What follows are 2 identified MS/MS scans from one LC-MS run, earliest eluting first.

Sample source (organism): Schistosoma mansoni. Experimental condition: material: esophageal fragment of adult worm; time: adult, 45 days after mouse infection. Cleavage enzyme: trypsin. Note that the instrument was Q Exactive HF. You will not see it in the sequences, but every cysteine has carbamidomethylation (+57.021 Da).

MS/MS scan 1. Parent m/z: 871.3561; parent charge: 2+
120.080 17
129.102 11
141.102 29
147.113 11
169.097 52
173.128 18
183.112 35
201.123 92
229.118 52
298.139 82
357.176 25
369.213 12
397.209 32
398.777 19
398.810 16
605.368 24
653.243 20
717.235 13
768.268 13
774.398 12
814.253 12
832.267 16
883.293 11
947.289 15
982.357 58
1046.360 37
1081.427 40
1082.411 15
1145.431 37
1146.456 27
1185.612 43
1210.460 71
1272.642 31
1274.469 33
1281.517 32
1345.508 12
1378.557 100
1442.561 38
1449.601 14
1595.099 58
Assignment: EVAPAEVVDDGM(+15.99)EEVD and a sodium ion in place of a proton (+21.982 Da), position not fixed by the fragments (very likely)
Peak assignments: {"201.123": "a2", "229.118": "b2", "298.139": "internal PAE", "369.213": "a4", "397.209": "b4", "653.243": "y6-64", "717.235": "y6", "768.268": "y7-64", "814.253": "y7-18", "832.267": "y7", "883.293": "y8-64", "947.289": "y8", "982.357": "y9-64", "1046.360": "y9", "1081.427": "y10-64", "1145.431": "y10", "1274.469": "y11", "1281.517": "y12-64", "1345.508": "y12", "1378.557": "y13-64", "1442.561": "y13", "1449.601": "y14-64"}

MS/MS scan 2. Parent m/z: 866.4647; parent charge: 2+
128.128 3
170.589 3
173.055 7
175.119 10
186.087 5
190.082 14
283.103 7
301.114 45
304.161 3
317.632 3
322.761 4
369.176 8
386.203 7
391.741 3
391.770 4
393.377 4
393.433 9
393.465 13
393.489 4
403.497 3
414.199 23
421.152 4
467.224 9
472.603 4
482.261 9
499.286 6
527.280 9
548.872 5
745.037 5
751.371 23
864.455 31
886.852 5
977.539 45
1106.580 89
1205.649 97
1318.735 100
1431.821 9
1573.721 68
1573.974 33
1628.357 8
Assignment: N(+0.98)GQILVELINAVYER (near certain)
Mods: deamidation on N1; Protein match: Calponin (A0A3Q0KL35); Protein positions: 55-69; Organism: Schistosoma mansoni; Residues the ladder does not order: N1-G2, N10-V12
Peak assignments: {"173.055": "b2", "175.119": "y1", "186.087": "internal GQ", "283.103": "b3-18", "301.114": "b3", "304.161": "y2", "386.203": "a4", "414.199": "b4", "467.224": "y3", "499.286": "a5", "527.280": "b5", "751.371": "y6", "864.455": "y7", "977.539": "y8", "1106.580": "y9", "1205.649": "y10", "1318.735": "y11", "1431.821": "y12"}